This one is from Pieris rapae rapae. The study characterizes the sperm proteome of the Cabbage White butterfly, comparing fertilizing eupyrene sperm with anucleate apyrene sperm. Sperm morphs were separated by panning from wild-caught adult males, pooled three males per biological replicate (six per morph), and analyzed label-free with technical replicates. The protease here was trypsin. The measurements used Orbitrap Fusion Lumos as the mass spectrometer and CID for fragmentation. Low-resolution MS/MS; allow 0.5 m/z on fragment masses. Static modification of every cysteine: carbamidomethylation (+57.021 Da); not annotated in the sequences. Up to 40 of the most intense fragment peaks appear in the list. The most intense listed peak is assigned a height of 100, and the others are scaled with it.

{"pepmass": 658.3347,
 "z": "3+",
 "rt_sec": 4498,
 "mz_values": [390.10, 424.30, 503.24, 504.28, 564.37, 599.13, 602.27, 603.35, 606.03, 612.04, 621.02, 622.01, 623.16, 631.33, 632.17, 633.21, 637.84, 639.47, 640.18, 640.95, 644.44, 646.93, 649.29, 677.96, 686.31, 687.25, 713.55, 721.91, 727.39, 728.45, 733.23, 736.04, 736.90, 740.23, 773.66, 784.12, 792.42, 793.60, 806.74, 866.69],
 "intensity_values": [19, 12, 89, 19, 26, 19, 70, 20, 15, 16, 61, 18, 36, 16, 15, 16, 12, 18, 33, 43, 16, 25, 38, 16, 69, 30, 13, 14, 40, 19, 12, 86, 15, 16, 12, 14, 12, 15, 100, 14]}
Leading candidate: IQYLHNDLENMVLNTR 0.90
Modifications: none
Calculated monoisotopic mass: 1971.9836 Da
Protein: Uncharacterized protein (PIBRA_LOCUS5245, A0A9P0TDL4)
Observed mass: 1971.982 Da
Labelled peaks: y3 at 390.10; y7(2+) at 424.30; y4 at 503.24; y4 isotope at 504.28; y5 at 602.27; y5 isotope at 603.35; b10(2+) at 621.02; b11(2+) at 686.31; y6 at 733.23; b12(2+) at 736.04; b13(2+) at 792.42; y14(2+) at 866.69